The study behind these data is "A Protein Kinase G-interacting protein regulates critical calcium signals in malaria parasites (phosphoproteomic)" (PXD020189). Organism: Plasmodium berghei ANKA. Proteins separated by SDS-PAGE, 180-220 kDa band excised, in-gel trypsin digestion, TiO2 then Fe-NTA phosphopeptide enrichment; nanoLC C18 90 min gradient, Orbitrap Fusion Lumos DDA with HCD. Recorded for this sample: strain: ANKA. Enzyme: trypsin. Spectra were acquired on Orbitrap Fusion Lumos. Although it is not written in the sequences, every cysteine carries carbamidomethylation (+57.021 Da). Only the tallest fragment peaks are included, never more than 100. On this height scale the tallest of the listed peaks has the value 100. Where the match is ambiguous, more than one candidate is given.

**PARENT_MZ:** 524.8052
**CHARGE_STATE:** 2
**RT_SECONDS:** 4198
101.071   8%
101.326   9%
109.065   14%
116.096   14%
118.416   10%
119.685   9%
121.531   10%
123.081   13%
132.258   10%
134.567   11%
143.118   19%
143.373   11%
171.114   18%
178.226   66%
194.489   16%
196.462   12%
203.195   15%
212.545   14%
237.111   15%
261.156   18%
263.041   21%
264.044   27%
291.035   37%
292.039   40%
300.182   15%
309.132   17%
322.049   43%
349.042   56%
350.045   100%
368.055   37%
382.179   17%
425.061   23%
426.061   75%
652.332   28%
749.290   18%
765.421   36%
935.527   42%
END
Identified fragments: 261.156 -> y2 +NK, 652.332 -> y5 +DYL, 765.421 -> y6 +L, 935.527 -> y8 +GL, 171.114 -> b2 +IG, 143.118 -> a2
Rank 1: IGLLDYLNK
Est. probability: 0.99
Other possibilities: none found
Modified residues: none; Calculated monoisotopic mass: 1047.5964 Da; Mass error: -0.6 ppm; Cleavages seen: 5 of 8; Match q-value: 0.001; Protein match: Uncharacterized protein (PBANKA_1243900, A0A509AMM4); Protein's organism: Plasmodium berghei; Order not fixed by the main ion series: D5-L7, N8-K9